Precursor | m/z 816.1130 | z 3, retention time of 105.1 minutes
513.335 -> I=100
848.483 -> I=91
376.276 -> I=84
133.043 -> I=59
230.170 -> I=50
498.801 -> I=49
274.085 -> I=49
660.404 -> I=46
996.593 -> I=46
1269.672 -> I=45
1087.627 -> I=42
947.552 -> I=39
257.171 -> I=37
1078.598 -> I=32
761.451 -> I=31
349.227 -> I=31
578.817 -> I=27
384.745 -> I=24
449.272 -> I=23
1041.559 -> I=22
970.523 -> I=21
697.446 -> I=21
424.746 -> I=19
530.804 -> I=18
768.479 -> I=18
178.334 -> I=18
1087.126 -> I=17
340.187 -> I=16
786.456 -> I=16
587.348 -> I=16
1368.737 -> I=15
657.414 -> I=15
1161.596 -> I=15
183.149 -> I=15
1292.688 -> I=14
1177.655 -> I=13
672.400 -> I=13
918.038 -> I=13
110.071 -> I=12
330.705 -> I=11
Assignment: [Acetyl]-AC[Carbamidomethyl]PLEK[TMT6plex]ALDVMVSTFHK[TMT6plex]
Confidence: 99%
Monoisotopic mass: 2445.3166 Da
Precursor error: +0.2 ppm
Share of listed intensity explained: 74%
Protein's organism: Homo sapiens
Labelled peaks:
ion	m/z
y2	513.34
y5	848.48
y1	376.28
imm(C(cam))	133.04
tag ion	230.17
b2	274.09
y3	660.40
b9	1269.67
y15^2 isotope	1087.63
y6	947.55
y2^2	257.17
y7	1078.60
y4	761.45
b7	1041.56
b6	970.52
int PLEK[TMT6plex]	697.45
y5^2	424.75
int PLEK[TMT6plex]A	768.48
y15^2	1087.13
int PLE	340.19
b10	1368.74
int K[TMT6plex]ALD	657.41
y9	1292.69
y8	1177.66
imm(H)	110.07
y3^2	330.71

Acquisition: Organism of origin: Homo sapiens. Sample conditions: material: cultured cells. Proteins were proteolysed with trypsin. Setup: Orbitrap Fusion Lumos, HCD.